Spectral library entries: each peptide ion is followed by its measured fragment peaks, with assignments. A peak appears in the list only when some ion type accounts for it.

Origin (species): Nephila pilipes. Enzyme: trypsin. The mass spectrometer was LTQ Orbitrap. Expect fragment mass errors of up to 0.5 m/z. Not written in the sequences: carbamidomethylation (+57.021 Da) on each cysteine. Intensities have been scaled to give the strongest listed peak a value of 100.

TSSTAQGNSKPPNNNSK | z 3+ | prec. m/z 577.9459
188.96[5] b2|377.27[4] b4
385.76[10] y7++|429.15[5] y12+++
430.12[7] b5-H2O|445.21[7] y4-NH3
493.31[13] y9++|509.42[75] y15-H2O+++
515.53[8] y15+++|550.58[18] y10++
559.42[16] b6-NH3 or y5-NH3|633.78[7] y12-H2O++
642.80[14] y12++|673.43[3] y6
678.68[17] y13++|729.14[33] y14++
763.43[5] y15-H2O++|770.29[33] y7
772.33[100] y15++|898.61[4] y8
Posterior probability: 0.99

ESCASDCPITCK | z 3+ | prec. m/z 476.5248
289.17[9] y2-H2O|309.80[100] y5++
325.59[9] b6++|389.67[24] y6++
405.61[30] b7++|408.25[18] y3
430.12[19] b4-H2O|490.69[34] y8++
501.64[9] b9-H2O++|521.30[16] y4
534.88[10] b5|561.21[9] b10++
618.26[84] y5|632.26[13] b11-H2O++ or b6-H2O
649.97[10] y11++ or b6|792.27[7] b7-H2O
810.16[26] b7|1051.27[21] y9
Posterior probability: 0.99

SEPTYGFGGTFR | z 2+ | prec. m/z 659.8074
537.38[7] y5|542.76[9] y10-H2O++
551.78[100] y10++|560.28[5] b5-H2O
578.21[2] b5|635.10[7] b6
650.75[15] precursor-H2O++|684.50[6] y6
741.52[12] y7|742.47[2] y7 M+1
782.36[4] b7|904.45[7] y8
1005.52[2] y9|1102.52[10] y10
Posterior probability: 0.99

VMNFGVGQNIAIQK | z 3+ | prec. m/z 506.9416
203.07[3] a2|275.18[5] y2
345.09[6] b3|353.40[4] b7++
388.38[7] y3|417.18[13] b8++
436.30[100] y8++|459.20[40] y4
474.40[14] b9++|492.21[5] b4
530.80[46] b10++|566.16[17] b11++
572.48[14] y5|631.22[52] b6-NH3
645.00[10] y12++|648.19[68] b6
649.23[6] b6 M+1|669.39[3] y6-NH3
686.45[40] y6|833.28[6] b8
Posterior probability: 0.99